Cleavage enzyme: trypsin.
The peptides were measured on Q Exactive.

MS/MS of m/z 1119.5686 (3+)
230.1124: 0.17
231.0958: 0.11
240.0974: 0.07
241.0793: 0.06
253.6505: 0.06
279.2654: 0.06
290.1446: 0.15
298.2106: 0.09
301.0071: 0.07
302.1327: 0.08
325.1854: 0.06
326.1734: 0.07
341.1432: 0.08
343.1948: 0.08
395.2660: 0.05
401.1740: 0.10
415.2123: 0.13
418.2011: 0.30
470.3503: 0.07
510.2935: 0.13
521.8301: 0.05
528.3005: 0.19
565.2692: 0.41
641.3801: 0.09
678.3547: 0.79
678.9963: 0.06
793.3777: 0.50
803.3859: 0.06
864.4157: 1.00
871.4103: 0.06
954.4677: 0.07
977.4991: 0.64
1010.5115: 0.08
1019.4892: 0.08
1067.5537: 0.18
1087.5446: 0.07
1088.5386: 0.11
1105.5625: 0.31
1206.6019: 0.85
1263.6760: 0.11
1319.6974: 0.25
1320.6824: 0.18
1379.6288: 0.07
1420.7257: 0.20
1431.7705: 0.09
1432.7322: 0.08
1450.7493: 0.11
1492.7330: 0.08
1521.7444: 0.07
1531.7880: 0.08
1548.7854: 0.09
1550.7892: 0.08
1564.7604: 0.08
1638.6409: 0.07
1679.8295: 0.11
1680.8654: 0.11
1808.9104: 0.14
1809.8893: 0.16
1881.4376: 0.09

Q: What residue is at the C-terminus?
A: R, arginine.

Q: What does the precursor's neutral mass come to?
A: It is 3355.684 Da, since (m/z − 1.00728) × 3 gives that value.

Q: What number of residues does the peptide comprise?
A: Residue count: 30.

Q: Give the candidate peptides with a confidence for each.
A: ILATEIMSAHPVSVTEEQTLTQIADLFQDR, probability 99%

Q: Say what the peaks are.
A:
int. QT 230.11
int. TE 231.10
y2 290.14
b3 298.21
int. ATE 302.13
int. QTL-H2O 325.19
int. QTL 343.19
y3-NH3 401.17
y3 418.20
b5-H2O 510.29
b5 528.30
y4 565.27
b6 641.38
y5 678.35
y6 793.38
y7 864.42
y16(2+) 954.47
y8 977.50
b19-H2O(2+) 1010.51
b19(2+) 1019.49
b10 1067.55
y9-H2O 1087.54
y9-NH3 1088.54
y9 1105.56
y10 1206.60
b12 1263.68
y11 1319.70
y12 1420.73
b14-H2O 1431.77
y27-NH3(2+) 1521.74
y13-NH3 1531.79
y13 1548.79
b15 1550.79
b16 1679.83
b17 1808.91

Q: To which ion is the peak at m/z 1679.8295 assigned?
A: The ion at m/z 1679.8295 is b16, corresponding to the first 16 residues (ILATEIMSAHPVSVTE), charge 1+.

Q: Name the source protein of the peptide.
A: CBS domain-containing protein (NITMOv2_3858, A0A0K2GH08), residues 81 to 110.